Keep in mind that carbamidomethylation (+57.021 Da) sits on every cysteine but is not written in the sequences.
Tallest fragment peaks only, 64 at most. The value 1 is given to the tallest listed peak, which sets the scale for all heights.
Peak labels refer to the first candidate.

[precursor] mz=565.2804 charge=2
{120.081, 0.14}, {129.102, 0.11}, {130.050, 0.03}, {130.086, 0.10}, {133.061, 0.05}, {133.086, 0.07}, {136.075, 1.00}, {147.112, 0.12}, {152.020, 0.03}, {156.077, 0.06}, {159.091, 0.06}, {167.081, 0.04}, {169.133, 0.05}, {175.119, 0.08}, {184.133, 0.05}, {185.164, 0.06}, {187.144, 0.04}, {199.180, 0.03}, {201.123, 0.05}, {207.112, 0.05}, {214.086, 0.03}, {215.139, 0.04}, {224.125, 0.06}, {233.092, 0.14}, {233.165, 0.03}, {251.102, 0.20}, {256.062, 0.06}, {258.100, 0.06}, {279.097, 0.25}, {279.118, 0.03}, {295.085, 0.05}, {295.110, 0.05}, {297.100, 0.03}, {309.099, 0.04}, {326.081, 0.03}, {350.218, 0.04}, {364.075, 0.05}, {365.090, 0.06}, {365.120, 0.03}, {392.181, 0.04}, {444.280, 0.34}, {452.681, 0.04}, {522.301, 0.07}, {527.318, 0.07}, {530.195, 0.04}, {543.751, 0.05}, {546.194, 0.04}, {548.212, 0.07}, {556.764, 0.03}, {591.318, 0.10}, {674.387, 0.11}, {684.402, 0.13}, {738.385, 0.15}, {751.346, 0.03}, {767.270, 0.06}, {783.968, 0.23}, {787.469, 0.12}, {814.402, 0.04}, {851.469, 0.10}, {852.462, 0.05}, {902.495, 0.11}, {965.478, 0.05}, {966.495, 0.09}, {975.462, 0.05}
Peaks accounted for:
mz,ion
147.11,y1
444.28,y4
591.32,y5
738.39,y6
851.47,y7
966.50,y8
279.10,b2
392.18,b3
129.10,y1-H2O
130.09,y1-NH3
527.32,y5-CH4SO
674.39,y6-CH4SO
787.47,y7-CH4SO
902.50,y8-CH4SO
251.10,a2
556.76,precursor-NH3^2
201.12,int SL
295.11,int FM[Oxidation]
120.08,immonium F
136.08,immonium Y
Proposed sequence: YDLFM[Oxidation]PSLK - 0.80; else YDIFM[Oxidation]PSLK - 0.20
I/L variants: identical fragment masses.

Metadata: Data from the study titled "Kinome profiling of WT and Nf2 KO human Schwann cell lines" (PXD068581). Sample organism: Homo sapiens. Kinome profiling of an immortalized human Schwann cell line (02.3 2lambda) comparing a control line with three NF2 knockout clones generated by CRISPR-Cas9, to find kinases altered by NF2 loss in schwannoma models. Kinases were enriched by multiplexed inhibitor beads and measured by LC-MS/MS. Experimental condition: strain: hTERT ipn02.3 2lambda Schwann cell line; material: cultured Schwann cells; genotype: NF2 knockout; clone: NF2 knockout clone 3; medium: DMEM with 10% fetal bovine serum; extract: multiplexed kinase inhibitor bead (MIB) enrichment. The peptides come from proteins digested with trypsin. The mass spectrometer used was Q Exactive HF, with HCD as the fragmentation method.